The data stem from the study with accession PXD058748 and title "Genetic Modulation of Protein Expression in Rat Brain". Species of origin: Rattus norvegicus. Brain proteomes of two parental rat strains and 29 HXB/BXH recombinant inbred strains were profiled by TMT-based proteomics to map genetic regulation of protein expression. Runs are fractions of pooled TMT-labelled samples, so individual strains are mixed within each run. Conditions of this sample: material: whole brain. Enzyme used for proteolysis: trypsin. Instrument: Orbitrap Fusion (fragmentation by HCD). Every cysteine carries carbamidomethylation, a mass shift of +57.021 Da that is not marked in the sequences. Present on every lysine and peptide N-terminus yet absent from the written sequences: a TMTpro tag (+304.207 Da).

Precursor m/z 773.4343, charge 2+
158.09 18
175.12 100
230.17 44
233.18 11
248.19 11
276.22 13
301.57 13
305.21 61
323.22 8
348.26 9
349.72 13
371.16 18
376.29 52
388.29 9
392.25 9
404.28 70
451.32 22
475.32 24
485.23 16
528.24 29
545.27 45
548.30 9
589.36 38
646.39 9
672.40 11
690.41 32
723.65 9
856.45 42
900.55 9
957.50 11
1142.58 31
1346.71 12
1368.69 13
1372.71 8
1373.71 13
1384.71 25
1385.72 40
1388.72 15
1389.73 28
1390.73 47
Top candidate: VANTPLTPASDR, 0.99
Modified residues: only the fixed ones
Chemical formula: C60[13C]7H113N17[15N]2O22
Monoisotopic mass: 1544.8483 Da
Precursor error: +3.7 ppm
Backbone bonds with an ion: 7 of 11
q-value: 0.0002
Protein match: Zinc fingers and homeoboxes protein 2 (Zhx2, Q80VX4)
Species: Rattus norvegicus
Order taken from the database: P5-L6, P8-D11
Peak assignments: y1-NH3 158.09; y1 175.12; whole tag 305.21; internal PASD 371.16; a1 376.29; b1 404.28; b2 475.32; y5-NH3 528.24; y5 545.27; b3 589.36; b4-H2O 672.40; b4 690.41; y8 856.45; b6 900.55; y9 957.50; y11 1142.58